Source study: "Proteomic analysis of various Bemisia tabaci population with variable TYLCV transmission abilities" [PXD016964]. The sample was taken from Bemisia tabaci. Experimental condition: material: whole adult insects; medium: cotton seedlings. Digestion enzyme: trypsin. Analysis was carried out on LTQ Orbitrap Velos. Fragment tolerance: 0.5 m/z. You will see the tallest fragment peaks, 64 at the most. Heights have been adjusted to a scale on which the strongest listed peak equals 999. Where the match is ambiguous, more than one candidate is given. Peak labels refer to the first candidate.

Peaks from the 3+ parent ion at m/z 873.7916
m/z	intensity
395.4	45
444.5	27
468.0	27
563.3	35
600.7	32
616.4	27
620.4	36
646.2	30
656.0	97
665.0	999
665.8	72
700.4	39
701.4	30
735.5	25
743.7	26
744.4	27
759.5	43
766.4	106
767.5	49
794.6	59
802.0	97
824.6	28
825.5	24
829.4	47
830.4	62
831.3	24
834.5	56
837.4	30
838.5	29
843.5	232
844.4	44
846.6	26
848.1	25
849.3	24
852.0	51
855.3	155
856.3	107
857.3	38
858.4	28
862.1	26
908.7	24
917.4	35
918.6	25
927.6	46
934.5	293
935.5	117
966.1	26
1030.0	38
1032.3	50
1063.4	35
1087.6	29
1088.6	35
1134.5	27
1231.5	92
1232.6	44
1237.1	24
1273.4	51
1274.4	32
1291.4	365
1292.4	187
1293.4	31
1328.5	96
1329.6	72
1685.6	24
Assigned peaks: 766.4 y7+; 837.4 y8+ +A; 934.5 y9+ +P; 1063.4 y10+ +E; 1134.5 y11+ +A; 1231.5 y12+ +P; 616.4 y12++; 1328.5 y13+ +P; 665.0 y13++; 700.4 y14++ +A; 852.0 y17++ +DTS; 966.1 y19++ +DI; 1030.0 y20++ +K; 1087.6 y21++ +D; 802.0 y23+++ +TK; 1032.3 b9+; 1291.4 b12+ +TSA; 646.2 b12++; 1685.6 b16+; 843.5 b16++; 1088.6 b21++; 1237.1 b24++ +PTV; 656.0 y13-H2O++; 767.5 y7+ isotope; 935.5 y9+ isotope; 1232.6 y12+ isotope; 1292.4 b12+ isotope; 1329.6 y13+ isotope
Candidate sequences:
* SETKDKDIDTSAPPAEPAPPKPTVK | 0.99
Formula: C114H187N29O41
Calculated monoisotopic mass: 2618.3439 Da
Precursor mass error: +3.5 ppm
Share of listed intensity explained: 69%
Protein: Thioredoxin-like fold domain-containing protein (BEMITA_LOCUS5156, A0A9P0A7T7)
Location: 28-52
Protein's organism: Bemisia tabaci
Precursor neutral mass: 2618.353 Da